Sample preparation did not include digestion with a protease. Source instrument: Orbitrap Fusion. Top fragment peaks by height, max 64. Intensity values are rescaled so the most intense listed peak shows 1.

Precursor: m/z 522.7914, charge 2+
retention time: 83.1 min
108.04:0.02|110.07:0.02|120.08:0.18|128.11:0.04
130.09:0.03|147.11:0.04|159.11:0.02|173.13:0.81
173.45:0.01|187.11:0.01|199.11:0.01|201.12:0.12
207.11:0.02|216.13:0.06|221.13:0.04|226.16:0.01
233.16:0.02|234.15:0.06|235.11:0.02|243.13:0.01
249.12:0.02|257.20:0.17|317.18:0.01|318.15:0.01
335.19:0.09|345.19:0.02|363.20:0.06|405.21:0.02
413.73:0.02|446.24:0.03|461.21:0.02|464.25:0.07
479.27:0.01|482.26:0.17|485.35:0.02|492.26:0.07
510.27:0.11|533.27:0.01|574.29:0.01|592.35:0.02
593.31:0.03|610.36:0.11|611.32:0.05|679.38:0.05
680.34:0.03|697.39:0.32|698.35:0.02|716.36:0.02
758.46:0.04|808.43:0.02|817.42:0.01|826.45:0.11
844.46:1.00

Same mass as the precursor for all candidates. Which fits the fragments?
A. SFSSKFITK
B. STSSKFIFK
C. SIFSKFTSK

Option C. Matches among the b and y ions: 3 for A, 2 for B and 9 for C.

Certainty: confident, 99%
Peak identities: 120.08 (immonium F), 130.09 (y1-NH3), 147.11 (y1), 173.13 (a2), 201.12 (b2), 207.11 (int FS-CO), 216.13 (y2-H2O), 221.13 (int FT-CO), 234.15 (y2), 235.11 (int FS), 249.12 (int FT), 317.18 (y3-H2O), 335.19 (y3), 345.19 (int FSK-H2O), 363.20 (int FSK), 413.73 (y7-H2O²⁺), 464.25 (y4-H2O), 479.27 (y8²⁺), 482.26 (y4), 510.27 (int FSKF), 592.35 (y5-H2O), 610.36 (y5), 679.38 (y6-H2O), 697.39 (y6), 826.45 (y7-H2O), 844.46 (y7)